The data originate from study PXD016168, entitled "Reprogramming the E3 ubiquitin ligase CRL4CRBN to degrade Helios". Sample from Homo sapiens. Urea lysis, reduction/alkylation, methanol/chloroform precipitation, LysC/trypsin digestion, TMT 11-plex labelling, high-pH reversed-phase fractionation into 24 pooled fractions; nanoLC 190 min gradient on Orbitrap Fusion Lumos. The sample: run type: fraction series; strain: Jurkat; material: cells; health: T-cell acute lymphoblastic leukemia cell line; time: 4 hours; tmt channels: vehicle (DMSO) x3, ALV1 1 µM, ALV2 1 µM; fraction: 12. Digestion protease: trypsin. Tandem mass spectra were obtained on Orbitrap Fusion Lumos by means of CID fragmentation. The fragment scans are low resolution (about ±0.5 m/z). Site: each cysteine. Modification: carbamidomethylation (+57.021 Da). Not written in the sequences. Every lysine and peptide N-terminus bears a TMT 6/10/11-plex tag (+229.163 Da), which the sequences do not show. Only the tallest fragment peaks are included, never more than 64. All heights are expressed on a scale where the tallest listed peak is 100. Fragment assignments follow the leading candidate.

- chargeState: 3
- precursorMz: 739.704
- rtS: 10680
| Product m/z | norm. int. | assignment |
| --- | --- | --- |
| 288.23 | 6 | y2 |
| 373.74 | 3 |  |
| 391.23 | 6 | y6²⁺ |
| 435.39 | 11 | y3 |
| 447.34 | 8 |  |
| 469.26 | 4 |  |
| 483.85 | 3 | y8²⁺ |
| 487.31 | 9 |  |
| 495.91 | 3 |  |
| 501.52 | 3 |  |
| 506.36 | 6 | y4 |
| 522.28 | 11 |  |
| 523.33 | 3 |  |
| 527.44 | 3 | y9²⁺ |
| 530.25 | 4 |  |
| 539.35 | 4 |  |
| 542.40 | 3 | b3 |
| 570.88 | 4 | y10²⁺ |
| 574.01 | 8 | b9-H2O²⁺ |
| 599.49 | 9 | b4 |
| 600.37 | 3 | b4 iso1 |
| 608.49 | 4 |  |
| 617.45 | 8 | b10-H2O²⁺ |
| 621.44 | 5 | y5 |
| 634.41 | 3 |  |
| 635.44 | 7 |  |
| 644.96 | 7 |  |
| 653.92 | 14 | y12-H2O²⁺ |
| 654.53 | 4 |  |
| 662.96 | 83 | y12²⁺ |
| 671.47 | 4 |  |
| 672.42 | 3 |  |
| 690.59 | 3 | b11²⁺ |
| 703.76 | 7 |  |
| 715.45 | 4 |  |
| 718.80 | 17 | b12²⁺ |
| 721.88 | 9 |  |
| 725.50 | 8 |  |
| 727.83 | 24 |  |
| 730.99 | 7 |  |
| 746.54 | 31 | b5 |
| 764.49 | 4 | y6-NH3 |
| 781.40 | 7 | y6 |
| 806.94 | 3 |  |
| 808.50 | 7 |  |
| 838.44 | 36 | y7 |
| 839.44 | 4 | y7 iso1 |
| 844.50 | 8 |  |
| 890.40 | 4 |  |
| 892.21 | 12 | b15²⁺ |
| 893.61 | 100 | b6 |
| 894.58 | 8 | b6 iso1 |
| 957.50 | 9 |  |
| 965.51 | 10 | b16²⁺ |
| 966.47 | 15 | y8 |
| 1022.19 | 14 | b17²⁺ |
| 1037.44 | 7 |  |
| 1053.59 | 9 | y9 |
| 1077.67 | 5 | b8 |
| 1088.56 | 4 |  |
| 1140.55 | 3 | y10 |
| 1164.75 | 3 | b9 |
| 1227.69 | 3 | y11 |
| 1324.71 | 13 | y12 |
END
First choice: LAQGFFPSSSQGCDAFLR (high, 99%)
Modified residues: only the fixed ones | Formula: C96[13C]4H150N25[15N]O29S | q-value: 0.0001 | Observed mass: 2216.090 Da